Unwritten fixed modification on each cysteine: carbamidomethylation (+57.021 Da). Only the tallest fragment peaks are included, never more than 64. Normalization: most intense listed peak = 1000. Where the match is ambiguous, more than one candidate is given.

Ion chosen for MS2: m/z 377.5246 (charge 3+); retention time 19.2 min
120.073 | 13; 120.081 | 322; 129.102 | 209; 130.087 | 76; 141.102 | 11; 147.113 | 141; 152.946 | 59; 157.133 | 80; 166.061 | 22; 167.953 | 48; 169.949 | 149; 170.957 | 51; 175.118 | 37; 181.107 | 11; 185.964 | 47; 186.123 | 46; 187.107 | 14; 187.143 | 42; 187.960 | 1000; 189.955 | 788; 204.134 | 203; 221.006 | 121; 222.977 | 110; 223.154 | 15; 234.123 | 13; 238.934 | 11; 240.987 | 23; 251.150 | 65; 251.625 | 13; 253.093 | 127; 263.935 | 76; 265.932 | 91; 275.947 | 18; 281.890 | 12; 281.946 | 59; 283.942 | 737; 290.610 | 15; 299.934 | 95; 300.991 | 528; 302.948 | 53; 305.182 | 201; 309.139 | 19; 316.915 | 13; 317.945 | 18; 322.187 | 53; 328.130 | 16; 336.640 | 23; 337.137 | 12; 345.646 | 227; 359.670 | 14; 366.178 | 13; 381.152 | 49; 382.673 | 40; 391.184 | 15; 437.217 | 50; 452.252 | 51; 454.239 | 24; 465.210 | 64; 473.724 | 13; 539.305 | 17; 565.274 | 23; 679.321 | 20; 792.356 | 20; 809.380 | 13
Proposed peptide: AIHDQNFTGK 99%
Modified residues: none
Precursor mass error: +0.3 ppm
Matched intensity: 25%
Order not fixed by the main ion series: A1-I2
Assigned peaks:
120.081 → immonium F
129.102 → y1-H2O
204.134 → y2
305.182 → y3
147.113 → y1
157.133 → a2
130.087 → y1-NH3
465.210 → y8-NH3²⁺
322.187 → b3
452.252 → y4
437.217 → b4
381.152 → int HDQ
186.123 → y2-H2O
565.274 → b5
679.321 → b6
792.356 → y7-NH3
187.107 → y2-NH3
366.178 → int IHD
473.724 → y8²⁺
809.380 → y7

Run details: The sample was obtained from Arabidopsis thaliana. Sample conditions: material: seedlings; genotype: expressing LTi6b-GFP; treatment: control bait LTi6b-GFP; time: 10 days old; extract: GFP-Trap immunoprecipitation, on-bead trypsin digest. Proteins were proteolysed with trypsin. Acquired on Q Exactive with HCD.